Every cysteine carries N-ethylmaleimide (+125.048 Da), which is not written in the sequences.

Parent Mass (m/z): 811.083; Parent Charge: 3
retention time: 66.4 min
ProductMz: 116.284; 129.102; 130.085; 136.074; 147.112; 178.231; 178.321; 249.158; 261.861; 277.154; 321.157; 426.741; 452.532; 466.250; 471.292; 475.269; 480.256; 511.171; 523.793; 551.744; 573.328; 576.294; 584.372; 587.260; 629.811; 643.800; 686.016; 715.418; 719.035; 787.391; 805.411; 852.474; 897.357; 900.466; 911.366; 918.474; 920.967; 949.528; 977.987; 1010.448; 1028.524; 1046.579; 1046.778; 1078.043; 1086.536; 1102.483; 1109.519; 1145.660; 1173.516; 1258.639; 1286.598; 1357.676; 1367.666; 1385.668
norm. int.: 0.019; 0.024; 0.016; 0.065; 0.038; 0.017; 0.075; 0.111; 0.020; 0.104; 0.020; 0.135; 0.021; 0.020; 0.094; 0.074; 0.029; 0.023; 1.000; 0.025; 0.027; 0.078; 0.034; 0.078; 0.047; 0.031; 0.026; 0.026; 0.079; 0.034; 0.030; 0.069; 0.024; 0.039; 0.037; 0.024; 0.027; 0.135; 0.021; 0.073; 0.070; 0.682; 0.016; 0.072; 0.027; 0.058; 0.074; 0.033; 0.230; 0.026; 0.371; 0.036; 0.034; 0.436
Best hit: YIVTNSHDGDALVPPHMLPNLK
Posterior probability: 99%
PTMs: none
Bonds covered: 15 of 21
Precursor neutral mass: 2430.227 Da
Peak identities: 147.112 [y1 +K], 471.292 [y4 +PNL], 584.372 [y5 +L], 715.418 [y6 +M], 852.474 [y7 +H], 426.741 [y7++], 949.528 [y8 +P], 475.269 [y8++], 1046.579 [y9 +P], 523.793 [y9++], 1145.660 [y10 +V], 573.328 [y10++], 920.967 [y17++], 977.987 [y18++ +N], 1028.524 [y19++ +T], 686.016 [y19+++], 1078.043 [y20++ +V], 719.035 [y20+++], 277.154 [b2 +YI], 1102.483 [b10], 551.744 [b10++], 1173.516 [b11 +A], 587.260 [b11++], 1286.598 [b12 +L], 643.800 [b12++], 1385.668 [b13 +V], 1086.536 [b20++], 129.102 [y1-H2O], 130.085 [y1-NH3], 1367.666 [b13-H2O], 249.158 [a2], 1357.676 [a13], 805.411 [p-NH3+++], 576.294 [int(PPHML)], 136.074 [imm Y]

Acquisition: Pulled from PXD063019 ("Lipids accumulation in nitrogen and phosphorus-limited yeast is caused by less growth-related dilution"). The study's record names Yarrowia lipolytica and Rhodotorula toruloides. Experimental condition: strain: IFO0880; material: cells; method: label-free data-dependent acquisition, Orbitrap Fusion Lumos. Proteins were proteolysed with trypsin. Fragmentation used: HCD.